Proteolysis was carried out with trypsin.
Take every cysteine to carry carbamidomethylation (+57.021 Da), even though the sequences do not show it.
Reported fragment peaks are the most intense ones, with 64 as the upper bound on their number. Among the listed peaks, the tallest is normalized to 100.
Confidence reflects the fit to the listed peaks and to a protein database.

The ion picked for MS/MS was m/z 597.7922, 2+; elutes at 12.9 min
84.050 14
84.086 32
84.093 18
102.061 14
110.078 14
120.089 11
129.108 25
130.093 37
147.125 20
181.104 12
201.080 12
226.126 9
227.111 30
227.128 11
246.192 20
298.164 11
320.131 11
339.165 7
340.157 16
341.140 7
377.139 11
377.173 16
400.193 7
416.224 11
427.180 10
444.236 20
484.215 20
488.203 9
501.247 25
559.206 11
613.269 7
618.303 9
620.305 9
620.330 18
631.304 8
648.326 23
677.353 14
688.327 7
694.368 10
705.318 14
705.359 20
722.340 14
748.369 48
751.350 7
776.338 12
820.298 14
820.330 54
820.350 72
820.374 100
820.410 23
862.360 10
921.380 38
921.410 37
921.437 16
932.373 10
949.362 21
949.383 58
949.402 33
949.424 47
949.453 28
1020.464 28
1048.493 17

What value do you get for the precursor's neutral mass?
1193.570 Da. Working: subtract the proton mass 1.00728 from the m/z, then multiply by 2.

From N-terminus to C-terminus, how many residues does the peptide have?
11 residues.

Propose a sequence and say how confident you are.
SRAEGFGDEVK
Estimated confidence: 99%
Could also be: none

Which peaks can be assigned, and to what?
246.192 y2
694.368 y6
751.350 y7
444.236 b4
501.247 b5
648.326 b6
705.318 b7
820.350 b8
949.402 b9
1048.493 b10
130.093 y1-NH3
339.165 y6-NH3(2+)
862.360 y8-H2O
226.126 b2-H2O
227.111 b2-NH3
298.164 b3-NH3
427.180 b4-NH3
484.215 b5-NH3
631.304 b6-NH3
688.327 b7-NH3
932.373 b9-NH3
416.224 a4
620.330 a6
677.353 a7
921.410 a9
320.131 FGD internal

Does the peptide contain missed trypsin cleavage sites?
Cleavage was missed after R2, for a total of 1.